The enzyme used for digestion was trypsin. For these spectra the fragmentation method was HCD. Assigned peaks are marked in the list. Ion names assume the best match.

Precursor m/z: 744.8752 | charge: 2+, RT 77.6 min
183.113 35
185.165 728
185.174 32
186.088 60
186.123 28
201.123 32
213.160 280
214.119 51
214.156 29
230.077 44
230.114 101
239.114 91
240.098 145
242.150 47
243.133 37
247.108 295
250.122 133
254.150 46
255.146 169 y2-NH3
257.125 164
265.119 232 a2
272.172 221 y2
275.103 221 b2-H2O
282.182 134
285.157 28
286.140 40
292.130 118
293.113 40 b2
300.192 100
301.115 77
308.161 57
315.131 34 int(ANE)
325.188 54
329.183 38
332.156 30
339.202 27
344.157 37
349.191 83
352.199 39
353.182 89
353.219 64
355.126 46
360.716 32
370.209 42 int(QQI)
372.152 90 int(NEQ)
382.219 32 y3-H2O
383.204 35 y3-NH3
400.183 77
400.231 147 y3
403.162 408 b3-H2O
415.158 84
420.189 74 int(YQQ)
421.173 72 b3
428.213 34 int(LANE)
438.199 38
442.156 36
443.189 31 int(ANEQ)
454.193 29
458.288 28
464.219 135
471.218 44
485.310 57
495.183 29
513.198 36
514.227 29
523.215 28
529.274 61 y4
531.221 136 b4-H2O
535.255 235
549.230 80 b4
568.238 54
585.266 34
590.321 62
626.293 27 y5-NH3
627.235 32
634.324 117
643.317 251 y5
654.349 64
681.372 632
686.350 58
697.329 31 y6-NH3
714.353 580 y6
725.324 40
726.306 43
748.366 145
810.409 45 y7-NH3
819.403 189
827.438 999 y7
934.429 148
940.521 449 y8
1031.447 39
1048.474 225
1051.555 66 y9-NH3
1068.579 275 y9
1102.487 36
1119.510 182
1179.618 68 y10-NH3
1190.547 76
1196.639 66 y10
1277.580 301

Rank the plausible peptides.
EYQQILANEQPR 0.99

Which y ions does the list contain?
y2, y3, y4, y5, y6, y7, y8, y9 and y10.

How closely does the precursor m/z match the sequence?
Calc. m/z 744.8757, error -0.7 ppm.

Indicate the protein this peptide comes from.
Peptide ABC transporter, periplasmic peptide-binding protein, putative (CT1420, Q8KCJ8), residues 527 to 538.